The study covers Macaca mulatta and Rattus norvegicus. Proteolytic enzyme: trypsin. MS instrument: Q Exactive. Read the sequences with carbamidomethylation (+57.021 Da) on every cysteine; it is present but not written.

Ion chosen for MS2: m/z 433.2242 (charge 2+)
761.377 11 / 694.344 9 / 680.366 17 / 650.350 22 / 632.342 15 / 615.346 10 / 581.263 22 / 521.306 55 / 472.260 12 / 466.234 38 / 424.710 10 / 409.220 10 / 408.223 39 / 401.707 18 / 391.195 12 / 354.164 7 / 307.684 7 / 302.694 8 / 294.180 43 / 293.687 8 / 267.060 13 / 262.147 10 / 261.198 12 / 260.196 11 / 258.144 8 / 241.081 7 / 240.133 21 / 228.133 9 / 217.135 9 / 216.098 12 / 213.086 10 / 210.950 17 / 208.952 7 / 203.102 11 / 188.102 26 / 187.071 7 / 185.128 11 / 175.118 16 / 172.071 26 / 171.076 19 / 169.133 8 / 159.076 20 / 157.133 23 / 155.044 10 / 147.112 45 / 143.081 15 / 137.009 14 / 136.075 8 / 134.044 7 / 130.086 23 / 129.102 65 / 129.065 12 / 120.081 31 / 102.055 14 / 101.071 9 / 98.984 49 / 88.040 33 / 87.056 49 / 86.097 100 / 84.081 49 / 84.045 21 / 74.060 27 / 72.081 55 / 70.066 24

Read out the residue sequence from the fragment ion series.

The precursor appears at m/z 433.2242 with charge 2+; its neutral mass is 864.434 Da.

y series read C-terminus first; origin at water plus a proton (19.018):
y1 147.112: +128.094 = K
y2 294.180: +147.068 = F
y3 408.223: +114.043 = N
y4 521.306: +113.083 = L/I
y5 650.350: +129.044 = E
Mass difference, last y ion to MH+: 215.09 = perhaps N + T, or Q + S (order unknown)

These steps get as far as <gap 215.09>ELNFK, leaving the gaps open. L is written for L/I.

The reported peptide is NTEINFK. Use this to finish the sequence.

215.09 Da is NT, whose residues add up to 215.091.
Peptide mass: 864.434 Da (calculated).

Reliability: probable
Explained peaks:
| m/z | ion |
|---|---|
| 74.06 | immonium T |
| 84.05 | immonium E-H2O |
| 84.08 | immonium K-NH3 |
| 86.10 | immonium L/I |
| 87.06 | a1+ |
| 102.06 | immonium E |
| 120.08 | immonium F |
| 129.10 | y1-H2O+ |
| 130.09 | y1-NH3+ |
| 147.11 | y1+ |
| 188.10 | a2+ |
| 216.10 | b2+ |
| 294.18 | y2+ |
| 391.20 | y3-NH3+ |
| 408.22 | y3+ |
| 424.71 | prec-NH3++ |
| 521.31 | y4+ |
| 632.34 | y5-H2O+ |
| 650.35 | y5+ |